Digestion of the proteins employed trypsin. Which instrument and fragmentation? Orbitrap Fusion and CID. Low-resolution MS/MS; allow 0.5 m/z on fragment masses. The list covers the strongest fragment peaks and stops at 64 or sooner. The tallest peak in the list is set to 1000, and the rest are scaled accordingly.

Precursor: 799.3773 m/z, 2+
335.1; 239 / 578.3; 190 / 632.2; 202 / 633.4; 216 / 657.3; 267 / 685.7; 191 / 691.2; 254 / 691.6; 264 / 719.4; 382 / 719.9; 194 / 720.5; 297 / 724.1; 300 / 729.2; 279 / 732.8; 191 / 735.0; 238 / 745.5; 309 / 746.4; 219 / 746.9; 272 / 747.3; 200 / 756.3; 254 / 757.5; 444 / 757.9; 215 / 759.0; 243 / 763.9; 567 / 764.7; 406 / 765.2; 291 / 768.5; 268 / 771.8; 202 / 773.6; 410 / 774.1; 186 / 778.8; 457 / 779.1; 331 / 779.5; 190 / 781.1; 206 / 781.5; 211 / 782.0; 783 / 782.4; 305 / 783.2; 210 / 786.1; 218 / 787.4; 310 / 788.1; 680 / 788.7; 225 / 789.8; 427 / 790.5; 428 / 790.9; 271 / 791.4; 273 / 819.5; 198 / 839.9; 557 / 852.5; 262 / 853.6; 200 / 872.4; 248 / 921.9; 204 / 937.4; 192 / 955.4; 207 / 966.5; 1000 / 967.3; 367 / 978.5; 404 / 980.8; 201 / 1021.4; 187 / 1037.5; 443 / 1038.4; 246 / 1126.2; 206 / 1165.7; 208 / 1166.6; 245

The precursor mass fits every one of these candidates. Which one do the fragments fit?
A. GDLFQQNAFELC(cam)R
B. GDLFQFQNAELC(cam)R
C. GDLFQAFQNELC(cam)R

Option C, GDLFQAFQNELC(cam)R. Ion matches (b and y): 6 for A, 5 for B and 10 for C.

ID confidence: very high
What each peak is:
m/z 966.5: y7+
m/z 1037.5: y8+
m/z 790.5: parent-H2O++
m/z 967.3: y7+ isotope
m/z 691.2: y5+
m/z 1038.4: y8+ isotope
m/z 335.1: y2+
m/z 1165.7: y9+
m/z 632.2: b6+
m/z 819.5: y6+
m/z 779.5: b7+
m/z 1021.4: b9+